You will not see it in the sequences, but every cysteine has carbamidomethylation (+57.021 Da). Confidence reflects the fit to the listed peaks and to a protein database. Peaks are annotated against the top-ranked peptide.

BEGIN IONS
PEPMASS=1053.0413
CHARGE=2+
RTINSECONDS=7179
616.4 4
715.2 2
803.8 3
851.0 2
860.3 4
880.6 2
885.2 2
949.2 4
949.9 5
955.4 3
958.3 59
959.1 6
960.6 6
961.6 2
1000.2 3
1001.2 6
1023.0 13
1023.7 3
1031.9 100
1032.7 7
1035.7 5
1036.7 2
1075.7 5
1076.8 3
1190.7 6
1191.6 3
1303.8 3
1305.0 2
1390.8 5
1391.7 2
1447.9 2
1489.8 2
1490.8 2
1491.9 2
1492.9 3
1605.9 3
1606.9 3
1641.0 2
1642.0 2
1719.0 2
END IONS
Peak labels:
616.4 y5
960.6 y8 +KTD
1075.7 y9 +D
1190.7 y10 +D
1303.8 y11 +I
1390.8 y12 +S
1491.9 y13 +T
1605.9 y14 +N
1719.0 y15 +L
860.3 y15^2+
958.3 y17^2+ +PV
1489.8 b13
961.6 y8 M+1
1076.8 y9 M+1
1191.6 y10 M+1
1391.7 y12 M+1
1490.8 b13 M+1
1606.9 y14 M+1
Likeliest peptide: [+43.0058]-FPVLNTSIDDKTDEVIQK
Estimated probability: 90%
Mods: carbamylation on the N-terminus
Chemical formula: C92H149N23O33
Bonds covered: 10 of 17
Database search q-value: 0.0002
Protein: Dihydrolipoyllysine-residue acetyltransferase component of pyruvate dehydrogenase complex (pdhC, P21883)
Residues: 284-301
Species: Bacillus subtilis

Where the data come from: Biological source: Bacillus subtilis subsp. subtilis str. 168. The protease used was trypsin. For these spectra the fragmentation method was CID. Fragment m/z values are accurate only to about 0.5.